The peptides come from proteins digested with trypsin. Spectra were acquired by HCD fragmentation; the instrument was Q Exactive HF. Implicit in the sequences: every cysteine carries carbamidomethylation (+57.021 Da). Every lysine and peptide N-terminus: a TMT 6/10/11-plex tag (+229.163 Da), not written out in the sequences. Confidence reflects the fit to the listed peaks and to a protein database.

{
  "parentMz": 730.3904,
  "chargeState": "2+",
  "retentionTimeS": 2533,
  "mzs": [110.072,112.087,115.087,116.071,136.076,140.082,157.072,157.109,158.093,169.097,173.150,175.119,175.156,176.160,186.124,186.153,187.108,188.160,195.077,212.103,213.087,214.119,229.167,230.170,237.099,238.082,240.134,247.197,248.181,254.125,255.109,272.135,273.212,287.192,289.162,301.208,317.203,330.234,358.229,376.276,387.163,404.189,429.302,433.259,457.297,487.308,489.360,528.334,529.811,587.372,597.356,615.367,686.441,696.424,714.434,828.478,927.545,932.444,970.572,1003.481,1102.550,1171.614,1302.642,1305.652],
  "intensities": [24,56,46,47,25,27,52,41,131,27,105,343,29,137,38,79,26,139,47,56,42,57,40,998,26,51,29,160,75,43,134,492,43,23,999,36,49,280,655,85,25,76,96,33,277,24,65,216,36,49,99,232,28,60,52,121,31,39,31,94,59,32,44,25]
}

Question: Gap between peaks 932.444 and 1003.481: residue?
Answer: gap=71.037; residue=alanine (A); residue mass=71.037

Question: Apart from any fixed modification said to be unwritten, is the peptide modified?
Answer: None.

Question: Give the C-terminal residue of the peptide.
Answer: R, that is, arginine.

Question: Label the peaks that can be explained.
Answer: 175.119 (y1 +R), 289.162 (y2 +N), 404.189 (y3 +D), 932.444 (y8), 1003.481 (y9 +A), 1102.550 (y10 +V), 358.229 (b1 +Q), 457.297 (b2 +V), 528.334 (b3 +A), 615.367 (b4 +S), 714.434 (b5 +V), 828.478 (b6 +N), 927.545 (b7 +V), 1171.614 (b9 +ED), 157.109 (y1-H2O), 158.093 (y1-NH3), 272.135 (y2-NH3), 387.163 (y3-NH3), 597.356 (b4-H2O), 696.424 (b5-H2O), 330.234 (a1), 429.302 (a2), 587.372 (a4), 686.441 (a5), 169.097 (int(SV-H2O)), 186.124 (int(VN-CO)), 187.108 (int(SV)), 214.119 (int(VN)), 112.087 (R-NH3 immonium), 230.170 (cleaved tag)

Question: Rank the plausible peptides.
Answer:
#1 QVASVNVEDNR [secure, 99%]

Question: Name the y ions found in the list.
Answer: y1, y2, y3, y8, y9 and y10.